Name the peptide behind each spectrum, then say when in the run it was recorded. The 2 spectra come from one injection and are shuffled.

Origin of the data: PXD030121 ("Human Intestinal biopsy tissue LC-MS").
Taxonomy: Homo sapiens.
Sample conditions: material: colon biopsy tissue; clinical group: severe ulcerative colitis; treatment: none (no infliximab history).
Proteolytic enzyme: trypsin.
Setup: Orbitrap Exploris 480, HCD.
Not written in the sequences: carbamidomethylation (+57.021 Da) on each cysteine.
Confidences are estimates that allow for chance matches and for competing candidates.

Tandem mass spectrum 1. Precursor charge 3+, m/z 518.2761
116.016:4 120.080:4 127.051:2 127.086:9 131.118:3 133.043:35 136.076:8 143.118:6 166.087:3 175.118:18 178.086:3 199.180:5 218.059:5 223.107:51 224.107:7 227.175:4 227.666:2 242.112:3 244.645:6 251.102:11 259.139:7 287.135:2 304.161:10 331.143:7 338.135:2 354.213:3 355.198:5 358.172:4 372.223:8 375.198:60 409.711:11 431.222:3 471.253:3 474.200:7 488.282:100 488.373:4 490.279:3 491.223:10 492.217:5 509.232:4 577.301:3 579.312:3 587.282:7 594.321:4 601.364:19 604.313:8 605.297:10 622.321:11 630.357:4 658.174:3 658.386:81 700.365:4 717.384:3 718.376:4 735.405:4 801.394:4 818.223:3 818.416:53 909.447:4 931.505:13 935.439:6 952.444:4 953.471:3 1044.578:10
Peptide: SYSK[Carbamyl]LLCGLLAER (90%)
Peak labels:
m/z 133.043: Imm-C(cam)
m/z 136.076: Imm-Y
m/z 175.118: y1
m/z 199.180: internal-LL-CO
m/z 218.059: internal-CG
m/z 223.107: a2
m/z 227.175: internal-LL
m/z 244.645: y4^2
m/z 251.102: b2
m/z 259.139: internal-SK[Carbamyl]
m/z 287.135: y2-NH3
m/z 304.161: y2
m/z 331.143: internal-LCG
m/z 338.135: b3
m/z 354.213: internal-SK[Carbamyl]L-H2O
m/z 358.172: y3-NH3
m/z 372.223: internal-SK[Carbamyl]L
m/z 375.198: y3
m/z 409.711: y7^2
m/z 471.253: y4-NH3
m/z 488.282: y4
m/z 491.223: b4-H2O
m/z 509.232: b4
m/z 594.321: a5
m/z 601.364: y5
m/z 604.313: b5-H2O
m/z 605.297: b5-NH3
m/z 622.321: b5
m/z 658.386: y6
m/z 717.384: b6-H2O
m/z 718.376: b6-NH3
m/z 735.405: b6
m/z 801.394: y7-NH3
m/z 818.416: y7
m/z 931.505: y8
m/z 952.444: b8
m/z 1044.578: y9
Elution time: 76.4 minutes

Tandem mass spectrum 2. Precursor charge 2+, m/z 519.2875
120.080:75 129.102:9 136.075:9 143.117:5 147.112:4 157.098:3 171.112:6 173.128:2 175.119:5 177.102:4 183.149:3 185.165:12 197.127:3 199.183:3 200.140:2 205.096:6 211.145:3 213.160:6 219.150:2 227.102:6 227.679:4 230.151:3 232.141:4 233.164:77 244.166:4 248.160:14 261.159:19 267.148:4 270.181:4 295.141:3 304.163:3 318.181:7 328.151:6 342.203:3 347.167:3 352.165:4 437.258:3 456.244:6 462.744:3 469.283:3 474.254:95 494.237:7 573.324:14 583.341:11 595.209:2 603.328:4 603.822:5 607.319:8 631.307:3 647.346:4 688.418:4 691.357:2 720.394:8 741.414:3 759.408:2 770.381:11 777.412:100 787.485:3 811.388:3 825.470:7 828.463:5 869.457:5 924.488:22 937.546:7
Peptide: LFGFVPETK (99%)
Peak labels:
m/z 120.080: Imm-F
m/z 129.102: y1-H2O
m/z 147.112: y1
m/z 177.102: internal-FG-CO
m/z 197.127: internal-VP
m/z 205.096: internal-FG
m/z 227.102: internal-PE
m/z 230.151: y2-H2O
m/z 233.164: a2
m/z 248.160: y2
m/z 261.159: b2
m/z 304.163: internal-GFV
m/z 318.181: b3
m/z 328.151: internal-PET
m/z 352.165: internal-FGF
m/z 456.244: y4-H2O
m/z 462.744: y8^2
m/z 474.254: y4
m/z 573.324: y5
m/z 720.394: y6
m/z 759.408: y7-H2O
m/z 777.412: y7
m/z 924.488: y8
Elution time: 57.5 minutes